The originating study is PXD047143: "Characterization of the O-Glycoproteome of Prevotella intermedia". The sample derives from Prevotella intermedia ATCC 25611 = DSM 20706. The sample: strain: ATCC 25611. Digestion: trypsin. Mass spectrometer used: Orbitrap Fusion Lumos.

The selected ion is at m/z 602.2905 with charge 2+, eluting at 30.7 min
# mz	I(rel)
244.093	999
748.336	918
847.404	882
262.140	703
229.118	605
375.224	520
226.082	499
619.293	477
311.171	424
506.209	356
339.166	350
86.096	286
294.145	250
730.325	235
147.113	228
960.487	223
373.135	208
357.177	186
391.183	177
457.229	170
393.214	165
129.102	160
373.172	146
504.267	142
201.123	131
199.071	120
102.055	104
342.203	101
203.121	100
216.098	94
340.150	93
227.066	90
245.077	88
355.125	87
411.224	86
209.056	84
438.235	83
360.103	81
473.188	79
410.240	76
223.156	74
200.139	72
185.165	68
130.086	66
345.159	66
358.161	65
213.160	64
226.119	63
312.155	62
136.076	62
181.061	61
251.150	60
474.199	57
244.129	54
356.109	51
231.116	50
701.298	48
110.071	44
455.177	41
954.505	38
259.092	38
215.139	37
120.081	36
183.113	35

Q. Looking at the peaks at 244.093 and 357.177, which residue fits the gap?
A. Here the gap is 113.084, a match for leucine or isoleucine (L/I) with its residue mass of 113.084.

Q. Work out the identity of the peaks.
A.
* 244.093 = b(2)
* 748.336 = y(6)
* 847.404 = y(7)
* 262.140 = y(2)
* 229.118 = int. VE
* 226.082 = b(2)-H2O
* 619.293 = y(5)
* 506.209 = y(4)
* 339.166 = b(3)-H2O
* 86.096 = immonium L/I
* 730.325 = y(6)-H2O
* 147.113 = y(1)
* 960.487 = y(8)
* 357.177 = b(3)
* 391.183 = y(3)
* 457.229 = int. VELD
* 129.102 = y(1)-H2O
* 373.172 = y(3)-H2O
* 201.123 = int. VE-CO
* 102.055 = a(1)
* 342.203 = int. IVE
* 216.098 = a(2)
* 340.150 = b(3)-NH3
* 227.066 = b(2)-NH3
* 245.077 = int. DE
* 438.235 = b(4)-H2O
* 360.103 = int. DED
* 473.188 = int. LDED
* 185.165 = int. IV-CO
* 130.086 = y(1)-NH3
* 358.161 = int. ELD
* 213.160 = int. IV
* 244.129 = y(2)-H2O

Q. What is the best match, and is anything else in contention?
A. ENIVELDEDK
Estimated probability: 99%

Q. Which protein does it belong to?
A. Band 7 protein (CLI71_06175, A0A2A6EFW7), residues 283 to 292 (other genes whose proteins hold it: 7).

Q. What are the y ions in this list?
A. y1, y2, y3, y4, y5, y6, y7 and y8.